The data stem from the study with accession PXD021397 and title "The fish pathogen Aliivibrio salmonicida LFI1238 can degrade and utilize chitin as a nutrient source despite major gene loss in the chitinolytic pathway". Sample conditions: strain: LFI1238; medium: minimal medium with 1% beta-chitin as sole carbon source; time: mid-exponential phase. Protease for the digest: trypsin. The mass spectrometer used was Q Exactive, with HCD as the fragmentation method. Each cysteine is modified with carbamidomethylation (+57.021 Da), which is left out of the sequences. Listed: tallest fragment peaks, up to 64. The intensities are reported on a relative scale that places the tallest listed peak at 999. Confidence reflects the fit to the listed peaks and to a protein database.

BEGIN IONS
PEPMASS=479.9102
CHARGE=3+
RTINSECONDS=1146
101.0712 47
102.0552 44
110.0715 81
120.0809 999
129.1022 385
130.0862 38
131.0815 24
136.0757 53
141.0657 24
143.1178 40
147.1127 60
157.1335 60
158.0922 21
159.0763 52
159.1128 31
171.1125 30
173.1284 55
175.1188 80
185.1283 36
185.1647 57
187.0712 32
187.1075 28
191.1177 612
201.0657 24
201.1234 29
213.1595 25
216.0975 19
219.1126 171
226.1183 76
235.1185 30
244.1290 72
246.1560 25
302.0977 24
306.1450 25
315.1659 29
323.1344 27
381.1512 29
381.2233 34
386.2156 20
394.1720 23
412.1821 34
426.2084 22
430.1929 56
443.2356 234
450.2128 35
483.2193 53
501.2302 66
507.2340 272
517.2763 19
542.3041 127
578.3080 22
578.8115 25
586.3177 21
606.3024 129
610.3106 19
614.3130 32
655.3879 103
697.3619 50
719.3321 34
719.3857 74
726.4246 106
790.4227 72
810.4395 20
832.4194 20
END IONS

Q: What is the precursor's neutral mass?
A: A neutral mass of 1436.709 Da follows from (m/z − 1.00728) × 3.

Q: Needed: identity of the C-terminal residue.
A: Arginine (R).

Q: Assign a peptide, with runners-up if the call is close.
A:
  AFADDKALVGGM[+15.9949]AR [99%]

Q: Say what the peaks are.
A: 175.1188 is y1, 246.1560 is y2, 450.2128 is y4, 507.2340 is y5, 606.3024 is y6, 719.3857 is y7, 790.4227 is y8, 517.2763 is y10++, 610.3106 is y12++, 219.1126 is b2, 719.3321 is b7, 832.4194 is b8, 158.0922 is y1-NH3, 386.2156 is y4-CH4SO, 443.2356 is y5-CH4SO, 542.3041 is y6-CH4SO, 655.3879 is y7-CH4SO, 726.4246 is y8-CH4SO, 578.3080 is y12-CH4SO++, 191.1177 is a2, 157.1335 is int. AL-CO, 159.0763 is int. AD-CO, 185.1283 is int. AL, 185.1647 is int. LV-CO, 187.0712 is int. AD, 213.1595 is int. LV, 244.1290 is int. DK, 302.0977 is int. ADD, 315.1659 is int. DKA, 430.1929 is int. ADDK, 120.0809 is immonium F, 578.8115 is y12-CH4SO++ isotope

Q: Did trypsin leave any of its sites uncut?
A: 1 skipped, after K6.

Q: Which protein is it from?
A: Acetyl-coenzyme A carboxylase carboxyl transferase subunit alpha (accA, B6EJW4), residues 94 to 107.

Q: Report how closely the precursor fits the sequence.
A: The error is +0.4 ppm, given a calculated m/z of 479.9100.

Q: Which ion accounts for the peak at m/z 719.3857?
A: It is y7 at m/z 719.3857: the last 7 residues (LVGGMAR), charge 1+.